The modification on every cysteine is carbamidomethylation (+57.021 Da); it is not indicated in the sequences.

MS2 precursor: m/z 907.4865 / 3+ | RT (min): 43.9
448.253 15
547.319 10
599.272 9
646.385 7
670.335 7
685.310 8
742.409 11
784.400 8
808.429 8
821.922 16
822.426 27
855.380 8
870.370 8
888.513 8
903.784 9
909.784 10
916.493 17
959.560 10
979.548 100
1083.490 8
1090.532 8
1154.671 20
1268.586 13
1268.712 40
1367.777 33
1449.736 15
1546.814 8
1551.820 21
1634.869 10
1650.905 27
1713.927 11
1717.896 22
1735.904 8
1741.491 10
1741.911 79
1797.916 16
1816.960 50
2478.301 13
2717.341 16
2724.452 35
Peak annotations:
y6+	670.335
y9+ +PVL	979.548
b11+	1154.671
b12+ +N	1268.712
b13+ +V	1367.777
b15++ +DC	821.922
b16+ +V	1741.911
y17-H2O++	916.493
b15++ isotope	822.426
Proposed peptide: LIAHDLHALGINVDCVPVLDVPDPK
Probability correct: 90%
Formula: C122H198N32O36S | Precursor error: +0.3 ppm | Explained intensity: 45% | From protein: beta-N-acetylhexosaminidase (CCNA_02085, A0A0H3C9G9) | Observed mass: 2719.438 Da

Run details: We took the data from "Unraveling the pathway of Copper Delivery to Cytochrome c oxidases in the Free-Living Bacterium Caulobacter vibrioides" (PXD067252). Biological source: Caulobacter vibrioides NA1000. Sample details: strain: NA1000; material: whole cells. Proteolysis was carried out with trypsin. MS used: timsTOF Pro.